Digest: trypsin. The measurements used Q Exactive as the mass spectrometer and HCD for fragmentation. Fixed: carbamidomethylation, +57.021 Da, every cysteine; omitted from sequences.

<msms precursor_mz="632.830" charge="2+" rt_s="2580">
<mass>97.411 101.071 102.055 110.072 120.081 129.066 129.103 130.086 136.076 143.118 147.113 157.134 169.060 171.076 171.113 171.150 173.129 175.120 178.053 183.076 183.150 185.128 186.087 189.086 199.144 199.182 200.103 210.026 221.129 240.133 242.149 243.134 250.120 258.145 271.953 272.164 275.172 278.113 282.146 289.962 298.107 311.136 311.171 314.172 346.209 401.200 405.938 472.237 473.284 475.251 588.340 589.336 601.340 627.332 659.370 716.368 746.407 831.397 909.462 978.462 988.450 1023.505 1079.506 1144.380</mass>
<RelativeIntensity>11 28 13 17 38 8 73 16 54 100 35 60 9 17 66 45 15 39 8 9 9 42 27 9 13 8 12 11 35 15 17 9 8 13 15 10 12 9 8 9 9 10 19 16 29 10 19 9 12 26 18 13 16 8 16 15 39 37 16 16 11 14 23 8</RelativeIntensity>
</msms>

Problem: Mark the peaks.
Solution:
147.113 → y1
275.172 → y2
346.209 → y3
475.251 → y4
588.340 → y5
659.370 → y6
746.407 → y7
909.462 → y8
1023.505 → y9
171.113 → b2
242.149 → b3
129.103 → y1-H2O
130.086 → y1-NH3
258.145 → y2-NH3
143.118 → a2
314.172 → int. ALE
101.071 → Imm-Q
102.055 → Imm-E
136.076 → Imm-Y

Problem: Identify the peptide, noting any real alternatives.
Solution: GLANYSALEAQK - secure

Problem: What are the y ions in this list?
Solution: y1, y2, y3, y4, y5, y6, y7, y8 and y9.

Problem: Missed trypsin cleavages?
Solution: Count: 0.

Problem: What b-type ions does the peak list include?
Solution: b2 and b3.